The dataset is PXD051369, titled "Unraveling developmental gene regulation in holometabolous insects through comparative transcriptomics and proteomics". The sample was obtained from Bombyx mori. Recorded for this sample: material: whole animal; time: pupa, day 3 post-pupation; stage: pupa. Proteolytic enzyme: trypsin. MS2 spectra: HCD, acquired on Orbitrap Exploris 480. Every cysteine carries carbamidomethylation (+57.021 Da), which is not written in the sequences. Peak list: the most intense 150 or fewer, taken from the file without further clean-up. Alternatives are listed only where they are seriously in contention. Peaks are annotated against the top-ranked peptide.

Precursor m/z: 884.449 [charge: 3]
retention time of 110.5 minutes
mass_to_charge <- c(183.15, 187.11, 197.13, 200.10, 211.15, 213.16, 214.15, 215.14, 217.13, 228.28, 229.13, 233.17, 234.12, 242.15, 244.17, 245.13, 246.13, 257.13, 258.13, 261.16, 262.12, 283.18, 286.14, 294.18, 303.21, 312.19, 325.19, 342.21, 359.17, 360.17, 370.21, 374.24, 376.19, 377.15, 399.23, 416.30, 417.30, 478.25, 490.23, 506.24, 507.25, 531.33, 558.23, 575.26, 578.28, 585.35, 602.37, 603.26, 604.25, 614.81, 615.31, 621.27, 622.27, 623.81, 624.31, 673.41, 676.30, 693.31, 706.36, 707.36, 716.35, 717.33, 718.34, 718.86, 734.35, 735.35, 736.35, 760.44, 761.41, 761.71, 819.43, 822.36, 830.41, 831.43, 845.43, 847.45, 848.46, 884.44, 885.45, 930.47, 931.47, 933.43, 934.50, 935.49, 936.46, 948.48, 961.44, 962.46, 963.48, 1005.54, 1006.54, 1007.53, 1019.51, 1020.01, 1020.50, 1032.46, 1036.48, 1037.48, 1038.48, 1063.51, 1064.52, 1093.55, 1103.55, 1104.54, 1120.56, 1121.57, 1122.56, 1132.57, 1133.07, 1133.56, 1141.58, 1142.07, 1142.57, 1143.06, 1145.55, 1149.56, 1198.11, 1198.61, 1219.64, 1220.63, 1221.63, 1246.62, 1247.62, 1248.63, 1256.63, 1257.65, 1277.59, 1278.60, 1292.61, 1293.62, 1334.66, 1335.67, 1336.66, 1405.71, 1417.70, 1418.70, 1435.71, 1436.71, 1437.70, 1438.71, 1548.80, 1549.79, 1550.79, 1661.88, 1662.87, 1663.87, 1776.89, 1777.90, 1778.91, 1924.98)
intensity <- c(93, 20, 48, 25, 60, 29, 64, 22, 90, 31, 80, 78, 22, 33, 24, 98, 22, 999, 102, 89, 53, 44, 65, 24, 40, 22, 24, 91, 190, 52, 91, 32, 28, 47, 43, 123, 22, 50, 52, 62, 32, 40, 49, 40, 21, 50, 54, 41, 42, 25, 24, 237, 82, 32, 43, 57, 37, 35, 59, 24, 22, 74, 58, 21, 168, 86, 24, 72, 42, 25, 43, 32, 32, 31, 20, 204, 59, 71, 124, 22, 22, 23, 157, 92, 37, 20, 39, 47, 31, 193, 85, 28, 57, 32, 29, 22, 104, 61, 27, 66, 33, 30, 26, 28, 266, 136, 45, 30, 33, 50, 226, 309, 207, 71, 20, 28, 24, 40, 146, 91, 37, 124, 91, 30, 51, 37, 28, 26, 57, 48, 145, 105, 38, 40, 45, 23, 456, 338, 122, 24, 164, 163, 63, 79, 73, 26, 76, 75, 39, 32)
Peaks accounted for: y2 +KR 303.21; y3 +I 416.30; y4 +D 531.33; y5 +A 602.37; y6 +A 673.41; y7 +S 760.44; y9 +SS 934.50; y10 +A 1005.54; y11 +D 1120.56; y12 +V 1219.64; y13 +D 1334.66; y14 +T 1435.71; y15 +I 1548.80; y16 +L 1661.88; y16++ 831.43; y17 +D 1776.89; y19++ +NF 1019.51; y21++ +PF 1141.58; y22++ +I 1198.11; b3 +GAQ 257.13; b4 +I 370.21; b10 1103.55; y5-NH3 585.35; y14-H2O 1417.70; y21-H2O++ 1132.57; b11-H2O 1198.61; a3 229.13; a4 342.21; internal IP-CO 183.15; internal IT-H2O 197.13; internal AQ 200.10; internal IP 211.15; internal QI-CO 214.15; internal IT 215.14; internal PF-CO 217.13; internal FN-CO 234.12; internal QI 242.15; internal PF 245.13; internal FN 262.12; internal VDA 286.14; internal PFN 359.17; internal FDL 376.19; internal NFD 377.15; internal NFDL 490.23; internal PFNF 506.24; internal PFNFD 621.27; internal PFNFDL 734.35; internal PF iso1 246.13; b3 iso1 258.13; internal PFN iso1 360.17; y3 iso1 417.30; internal PFNF iso1 507.25; internal PFNFD iso1 622.27; internal PFNFDL iso1 735.35; internal PFNFDL iso2 736.35; y10 iso1 1006.54; y19++ iso1 1020.01; y19++ iso2 1020.50; y11 iso1 1121.57; y21-H2O++ iso1 1133.07; y21-H2O++ iso2 1133.56; y21++ iso1 1142.07; y21++ iso2 1142.57; y21++ iso3 1143.06; y12 iso1 1220.63; y12 iso2 1221.63; y13 iso1 1335.67; y13 iso2 1336.66; y14-H2O iso1 1418.70; y14 iso1 1436.71; y14 iso2 1437.70; y14 iso3 1438.71; y15 iso1 1549.79; y15 iso2 1550.79; y17 iso1 1777.90; y17 iso2 1778.91
Proposed sequence: GAQIPFNFDLITDVDASSSAADIKR, probability 99%
Molecular formula: C116H183N31O40 | Monoisotopic mass: 2650.3239 Da | Share of listed intensity explained: 70% | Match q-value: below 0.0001 | Protein: alpha-glucosidase (BmMal1, H9J0L9) | Observed mass: 2650.325 Da | Order not shown by the fragments: G1-Q3, P5-F6, N7-F8, K24-R25